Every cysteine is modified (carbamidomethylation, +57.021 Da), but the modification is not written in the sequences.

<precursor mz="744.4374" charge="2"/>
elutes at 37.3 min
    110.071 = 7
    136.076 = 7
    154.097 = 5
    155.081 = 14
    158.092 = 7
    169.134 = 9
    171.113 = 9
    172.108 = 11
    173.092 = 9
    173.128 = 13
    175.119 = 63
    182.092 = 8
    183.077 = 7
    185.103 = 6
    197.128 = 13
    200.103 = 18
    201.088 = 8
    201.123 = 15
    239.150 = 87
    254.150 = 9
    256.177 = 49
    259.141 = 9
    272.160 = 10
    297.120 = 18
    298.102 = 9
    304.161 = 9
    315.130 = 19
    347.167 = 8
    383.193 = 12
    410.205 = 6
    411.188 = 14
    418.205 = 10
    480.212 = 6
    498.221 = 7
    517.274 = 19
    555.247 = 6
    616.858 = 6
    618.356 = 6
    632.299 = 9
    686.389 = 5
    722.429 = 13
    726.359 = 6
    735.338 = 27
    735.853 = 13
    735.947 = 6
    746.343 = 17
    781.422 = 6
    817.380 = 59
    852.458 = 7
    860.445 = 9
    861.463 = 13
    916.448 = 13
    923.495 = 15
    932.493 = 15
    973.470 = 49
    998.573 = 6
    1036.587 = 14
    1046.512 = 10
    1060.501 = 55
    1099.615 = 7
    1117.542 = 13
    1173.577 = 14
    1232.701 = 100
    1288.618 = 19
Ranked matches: {"VRPVLAAYGATITR": "almost certain, 99%"}
Modified residues: none
Formula: C67H114N20O18
Precursor error: -1.2 ppm
Explained intensity: 37%
Bond coverage: 9 of 13
From protein: 3-hydroxyisobutyrate dehydrogenase (mmsB, Q0RCX7)
Protein positions: 147-160
Precursor neutral mass: 1486.860 Da
Residues whose order the peaks leave open: V1-R2, P3-V4, G9-A10, I12-T13
Matched peaks: 175.119 [y_1] | 618.356 [y_6] | 781.422 [y_7] | 852.458 [y_8] | 923.495 [y_9] | 1036.587 [y_10] | 1232.701 [y_12] | 616.858 [y_12(2+)] | 256.177 [b_2] | 998.573 [b_10] | 1099.615 [b_11] | 158.092 [y_1-NH3] | 259.141 [y_2-NH3] | 686.389 [y_13-NH3(2+)] | 239.150 [b_2-NH3] | 136.076 [imm(Y)]
Probably co-isolated: QADLSGVANDVAGDR [z=2] - 200.103 [b_2] | 315.130 [b_3] | 347.167 [y_3] | 418.205 [y_4] | 517.274 [y_5] | 632.299 [y_6] | 746.343 [y_7] | 817.380 [y_8] | 916.448 [y_9] | 973.470 [y_10] | 1060.501 [y_11] | 1288.618 [y_13]

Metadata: Organism(s): Frankia alni ACN14a. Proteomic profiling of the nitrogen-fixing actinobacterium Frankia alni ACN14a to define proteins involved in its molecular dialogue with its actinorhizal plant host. Sample conditions: strain: ACN14a. Proteolysis was carried out with trypsin. Instrument: Q Exactive.